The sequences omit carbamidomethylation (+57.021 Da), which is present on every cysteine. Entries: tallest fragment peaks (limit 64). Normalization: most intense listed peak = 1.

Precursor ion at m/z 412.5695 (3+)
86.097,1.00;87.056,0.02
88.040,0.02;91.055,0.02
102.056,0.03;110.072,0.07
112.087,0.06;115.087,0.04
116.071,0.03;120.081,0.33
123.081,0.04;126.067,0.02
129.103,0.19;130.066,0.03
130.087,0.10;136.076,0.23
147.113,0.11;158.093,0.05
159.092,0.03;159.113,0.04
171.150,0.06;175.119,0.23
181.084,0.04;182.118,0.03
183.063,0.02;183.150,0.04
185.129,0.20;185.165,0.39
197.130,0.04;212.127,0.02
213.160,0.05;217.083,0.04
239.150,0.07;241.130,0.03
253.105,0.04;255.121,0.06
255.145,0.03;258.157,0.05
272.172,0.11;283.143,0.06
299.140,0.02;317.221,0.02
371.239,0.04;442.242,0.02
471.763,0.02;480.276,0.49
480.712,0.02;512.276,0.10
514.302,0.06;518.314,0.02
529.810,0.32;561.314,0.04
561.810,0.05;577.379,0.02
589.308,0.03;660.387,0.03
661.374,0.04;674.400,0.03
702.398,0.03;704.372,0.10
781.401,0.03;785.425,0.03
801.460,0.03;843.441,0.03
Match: LVVRGEFLM[Oxidation]R, high
Modified residues: oxidation on M9 | Mass error: +0.9 ppm | Intensity explained: 60% | Bonds covered: 4 of 9 | Taxon: Nitrospira moscoviensis | Observed mass: 1234.687 Da
Peak annotations: {"immonium L/I": 86.097, "immonium E": 102.056, "immonium R-NH3": 112.087, "immonium F": 120.081, "y1-NH3": 158.093, "y1": 175.119, "a2": 185.165, "b2": 213.160, "y2-CH4SO": 258.157, "y4-NH3^2+": 283.143, "y3-CH4SO": 371.239, "internal VRGE": 442.242, "y8-CH4SO^2+": 480.276, "y8^2+": 512.276, "y9-CH4SO^2+": 529.810, "y9^2+": 561.810, "y6-CH4SO": 704.372, "b7": 801.460}

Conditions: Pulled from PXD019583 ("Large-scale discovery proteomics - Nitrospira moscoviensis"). The sample is from Nitrospira moscoviensis. Enzymatic digestion was performed using trypsin. These spectra were measured on Q Exactive.